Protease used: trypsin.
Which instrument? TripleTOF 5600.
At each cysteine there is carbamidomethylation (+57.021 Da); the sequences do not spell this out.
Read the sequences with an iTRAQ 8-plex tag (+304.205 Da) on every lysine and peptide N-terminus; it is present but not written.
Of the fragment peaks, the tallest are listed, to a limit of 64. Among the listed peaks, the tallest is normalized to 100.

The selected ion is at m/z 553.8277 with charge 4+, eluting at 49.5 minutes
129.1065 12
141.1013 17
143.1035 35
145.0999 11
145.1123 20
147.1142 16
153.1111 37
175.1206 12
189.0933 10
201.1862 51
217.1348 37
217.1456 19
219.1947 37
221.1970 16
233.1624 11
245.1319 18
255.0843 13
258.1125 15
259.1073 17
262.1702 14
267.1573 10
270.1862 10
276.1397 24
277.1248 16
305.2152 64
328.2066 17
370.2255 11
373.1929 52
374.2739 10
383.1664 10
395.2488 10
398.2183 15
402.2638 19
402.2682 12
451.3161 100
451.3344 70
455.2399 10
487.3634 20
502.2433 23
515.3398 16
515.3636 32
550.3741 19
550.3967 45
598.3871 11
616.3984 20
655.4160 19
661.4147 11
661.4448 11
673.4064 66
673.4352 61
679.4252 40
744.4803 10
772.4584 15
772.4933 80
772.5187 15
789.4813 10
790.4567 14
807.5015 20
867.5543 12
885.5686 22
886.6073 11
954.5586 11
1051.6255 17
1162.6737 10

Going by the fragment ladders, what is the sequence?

The neutral mass calculated from the precursor m/z 553.8277 and charge 4+ is 2211.282 Da.

y series | from C-terminus | start H2O + H+ (19.018):
y1 451.3161: +432.2983 = K(+304.21)
y2 550.3967: +99.0806 = V
y3 679.4252: +129.0285 = E
y4 807.5015: +128.0763 = Q
y5 954.5586: +147.0571 = F
y6 1051.6255: +97.0669 = P
MH+ minus the last y ion: 1160.66 = a gap, left open

b ladder, starting at 1.007 for a proton, read from the N-terminus:
b1 402.2638: +401.2565 = P with the terminal +304.21
b2 515.3398: +113.0760 = L/I
b3 616.3984: +101.0586 = T
b4 673.4064: +57.0080 = G
b5 772.4933: +99.0869 = V
b6 885.5686: +113.0753 = L/I

Between the cleavages of b 885.5686 and y 1051.6255, by the precursor mass: 276.10 = a gap that fits E + F (order open)

So far the sequence reads PLTGVL(276.10 Da)PFQEVK, with masses in place of the unread parts. L = Leu or Ile.

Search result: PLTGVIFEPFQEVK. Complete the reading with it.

276.10 Da is FE, whose residues add up to 276.111.
Its calculated mass is 2211.276 Da, and the precursor gives 2211.282.

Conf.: 99%
Interpreted peaks:
451.3161: y1
772.4933: b5
673.4064: b4
305.2152: tag ion
550.3967: y2
679.4252: y3
885.5686: b6
807.5015: y4
487.3634: a2
616.3984: b3
402.2638: b1
655.4160: b4-H2O
1051.6255: y6
515.3398: b2
790.4567: y4-NH3
867.5543: b6-H2O
954.5586: y5
598.3871: b3-H2O
661.4147: y3-H2O
395.2488: y4-H2O++
789.4813: y4-H2O
374.2739: a1